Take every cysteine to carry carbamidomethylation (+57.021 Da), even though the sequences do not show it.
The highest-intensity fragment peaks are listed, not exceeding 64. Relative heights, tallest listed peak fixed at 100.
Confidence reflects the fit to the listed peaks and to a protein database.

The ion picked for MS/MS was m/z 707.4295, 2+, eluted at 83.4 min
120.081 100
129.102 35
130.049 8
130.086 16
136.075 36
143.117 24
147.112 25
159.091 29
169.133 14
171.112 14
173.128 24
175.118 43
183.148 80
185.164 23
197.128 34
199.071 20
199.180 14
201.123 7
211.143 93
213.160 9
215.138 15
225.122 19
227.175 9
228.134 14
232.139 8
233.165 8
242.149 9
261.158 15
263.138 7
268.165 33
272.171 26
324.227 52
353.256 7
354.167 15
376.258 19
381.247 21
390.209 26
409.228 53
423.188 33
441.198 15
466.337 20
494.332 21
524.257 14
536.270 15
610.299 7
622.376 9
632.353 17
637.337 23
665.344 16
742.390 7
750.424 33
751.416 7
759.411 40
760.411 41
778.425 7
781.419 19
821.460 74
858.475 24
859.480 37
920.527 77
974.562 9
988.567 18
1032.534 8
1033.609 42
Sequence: GLPLLVALLDHPR (prob. 0.99)
Theoretical neutral mass: 1412.8504 Da
Bonds covered: 11 of 12
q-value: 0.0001
From protein: Splicing regulator ARVCF (Arvcf, P98203)
Stretches of unproven order: G1-L2
Assigned peaks: 175.118: y1 +R, 272.171: y2 +P, 409.228: y3 +H, 524.257: y4 +D, 637.337: y5 +L, 750.424: y6 +L, 821.460: y7 +A, 920.527: y8 +V, 1033.609: y9 +L, 622.376: y11 2+ +PL, 171.112: b2 +GL, 268.165: b3 +P, 381.247: b4 +L, 494.332: b5 +L, 143.117: a2, 353.256: a4, 466.337: a5, 324.227: internal LPL

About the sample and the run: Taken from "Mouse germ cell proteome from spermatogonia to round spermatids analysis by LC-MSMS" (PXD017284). Source species: Mus musculus. Sample conditions: material: male germ cells; fraction: fraction 5. The proteins were cleaved with trypsin. The instrument was Q Exactive HF, and the fragmentation method was HCD.